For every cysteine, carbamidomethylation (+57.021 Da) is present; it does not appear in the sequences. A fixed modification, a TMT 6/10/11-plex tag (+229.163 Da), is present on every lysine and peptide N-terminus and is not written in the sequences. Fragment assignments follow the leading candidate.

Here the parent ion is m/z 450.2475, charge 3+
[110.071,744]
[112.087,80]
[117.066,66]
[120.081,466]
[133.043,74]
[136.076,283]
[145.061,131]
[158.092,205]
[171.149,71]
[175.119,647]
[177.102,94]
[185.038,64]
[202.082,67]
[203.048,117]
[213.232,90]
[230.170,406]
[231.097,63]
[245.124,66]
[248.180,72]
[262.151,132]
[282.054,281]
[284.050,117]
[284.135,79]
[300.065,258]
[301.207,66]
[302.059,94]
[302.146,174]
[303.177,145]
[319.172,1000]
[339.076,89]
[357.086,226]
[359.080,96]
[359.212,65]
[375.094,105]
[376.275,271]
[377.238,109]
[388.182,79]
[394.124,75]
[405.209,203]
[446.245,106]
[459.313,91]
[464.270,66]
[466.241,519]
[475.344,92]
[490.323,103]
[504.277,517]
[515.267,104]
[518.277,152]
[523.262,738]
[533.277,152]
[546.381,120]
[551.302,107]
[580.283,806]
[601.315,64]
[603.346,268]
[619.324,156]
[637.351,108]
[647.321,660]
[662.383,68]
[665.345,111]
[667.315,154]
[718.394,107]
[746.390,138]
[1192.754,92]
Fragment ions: 175.119 = y1+ +R; 405.209 = y3+ +TE; 504.277 = y4+ +V; 603.346 = y5+ +V; 359.212 = b1+ +E; 446.245 = b2+ +S; 533.277 = b3+ +S; 647.321 = b4+ +N; 746.390 = b5+ +V; 158.092 = y1-NH3+; 388.182 = y3-NH3+; 515.267 = b3-H2O+; 619.324 = a4+; 718.394 = a5+; 112.087 = imm R-NH3; 230.170 = intact tag
Rank 1: ESSNVVVTER
Confidence in the match: 99%
Alternatives: none in contention
Mods: only the fixed ones
Molecular formula: C53[13C]4H98N15[15N]O21
Theoretical neutral mass: 1347.7197 Da
Error: +0.7 ppm
Share of listed intensity explained: 30%
Bond coverage: 8 of 9
Protein match: Desmoglein-1 (DSG1, Q02413)
Protein positions: 916-925
Protein's organism: Homo sapiens
Order taken from the database: T8-E9

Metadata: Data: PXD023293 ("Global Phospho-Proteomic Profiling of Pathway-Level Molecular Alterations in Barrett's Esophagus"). Taxon: Homo sapiens. Pilot study mapping proteome and phosphoproteome changes in Barrett's esophagus lesions versus paired adjacent normal squamous tissue and biopsies from non-Barrett's patients. Two cohorts of ten biopsies each (discovery, deeply fractionated; validation, shallow) were TMT-multiplexed, with phosphopeptide enrichment. Sample details: material: esophageal biopsy; multiplexed: Barrett's esophagus, paired adjacent normal and non-Barrett's control biopsies. The protease here was trypsin. Spectra were acquired on Q Exactive HF-X. The peak lists were processed by MaxQuant, which moves fragments of known charge to their 1+ m/z.